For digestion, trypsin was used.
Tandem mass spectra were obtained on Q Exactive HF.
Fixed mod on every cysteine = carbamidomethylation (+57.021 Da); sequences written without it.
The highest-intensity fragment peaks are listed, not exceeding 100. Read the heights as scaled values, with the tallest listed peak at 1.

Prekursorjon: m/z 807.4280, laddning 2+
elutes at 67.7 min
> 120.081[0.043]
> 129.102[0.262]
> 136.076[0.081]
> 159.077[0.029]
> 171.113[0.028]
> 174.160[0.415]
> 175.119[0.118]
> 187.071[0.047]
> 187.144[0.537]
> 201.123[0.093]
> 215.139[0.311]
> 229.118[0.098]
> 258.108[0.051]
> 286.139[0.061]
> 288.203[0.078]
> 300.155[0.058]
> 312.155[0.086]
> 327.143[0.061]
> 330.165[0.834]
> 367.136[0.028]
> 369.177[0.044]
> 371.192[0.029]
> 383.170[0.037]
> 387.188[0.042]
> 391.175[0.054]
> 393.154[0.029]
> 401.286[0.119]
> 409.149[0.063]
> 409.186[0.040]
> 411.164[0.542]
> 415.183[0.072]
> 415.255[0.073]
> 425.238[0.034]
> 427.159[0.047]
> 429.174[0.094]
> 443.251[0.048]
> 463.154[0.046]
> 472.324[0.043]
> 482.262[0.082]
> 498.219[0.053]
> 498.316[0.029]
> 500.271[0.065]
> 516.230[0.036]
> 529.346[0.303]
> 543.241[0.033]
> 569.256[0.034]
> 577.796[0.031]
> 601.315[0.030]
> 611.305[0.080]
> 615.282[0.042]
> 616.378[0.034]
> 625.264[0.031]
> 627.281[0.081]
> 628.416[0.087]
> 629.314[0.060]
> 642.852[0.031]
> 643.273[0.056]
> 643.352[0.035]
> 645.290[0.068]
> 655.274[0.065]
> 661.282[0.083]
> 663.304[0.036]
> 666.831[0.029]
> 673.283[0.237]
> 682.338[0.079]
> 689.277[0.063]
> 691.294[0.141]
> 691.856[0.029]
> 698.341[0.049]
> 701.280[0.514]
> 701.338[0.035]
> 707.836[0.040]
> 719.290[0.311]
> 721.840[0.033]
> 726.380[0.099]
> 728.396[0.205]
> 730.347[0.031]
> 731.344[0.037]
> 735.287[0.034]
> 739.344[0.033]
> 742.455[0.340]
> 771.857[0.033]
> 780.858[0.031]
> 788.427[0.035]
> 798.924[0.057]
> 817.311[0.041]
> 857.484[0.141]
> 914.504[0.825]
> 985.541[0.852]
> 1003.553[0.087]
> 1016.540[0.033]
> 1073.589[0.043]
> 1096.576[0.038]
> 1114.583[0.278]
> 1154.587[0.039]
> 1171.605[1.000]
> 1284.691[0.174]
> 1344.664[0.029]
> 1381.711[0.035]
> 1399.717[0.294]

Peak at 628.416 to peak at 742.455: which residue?
The residue matching the gap of 114.039 is asparagine (N), residue mass 114.043.

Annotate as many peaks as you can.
{"175.119": "y(1)", "288.203": "y(2)", "401.286": "y(3)", "472.324": "y(4)", "529.346": "y(5)", "628.416": "y(6)", "742.455": "y(7)", "857.484": "y(8)", "914.504": "y(9)", "985.541": "y(10)", "1114.583": "y(11)", "1171.605": "y(12)", "1284.691": "y(13)", "642.852": "y(13)^2", "1399.717": "y(14)", "215.139": "b(2)", "330.165": "b(3)", "443.251": "b(4)", "500.271": "b(5)", "629.314": "b(6)", "1096.576": "y(11)-H2O", "1154.587": "y(12)-NH3", "577.796": "y(12)-NH3^2", "1381.711": "y(14)-H2O", "312.155": "b(3)-H2O", "425.238": "b(4)-H2O", "482.262": "b(5)-H2O", "611.305": "b(6)-H2O", "682.338": "b(7)-H2O", "187.144": "a(2)", "415.255": "a(4)", "601.315": "a(6)", "159.077": "internal GE-CO", "171.113": "internal LG", "187.071": "internal GE", "201.123": "internal LD-CO", "229.118": "internal LD", "258.108": "internal GEA", "286.139": "internal DLG", "300.155": "internal LGE", "371.192": "internal LGEA", "415.183": "internal DLGE", "643.352": "y(13)^2 13C"}

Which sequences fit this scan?
TLDLGEAGDNVGALLR
Match confidence: almost certain

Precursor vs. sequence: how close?
The theoretical m/z is 807.4283, which gives an error of -0.4 ppm.

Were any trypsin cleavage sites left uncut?
Missed cleavages: none.

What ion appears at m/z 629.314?
mz=629.314; ion=b(6); description=the first 6 residues (TLDLGE), charge 1+

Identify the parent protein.
Elongation factor Tu (tuf, Q88VE0, Lactiplantibacillus plantarum), residues 266 to 281 (not unique: other genes encoding it, 1).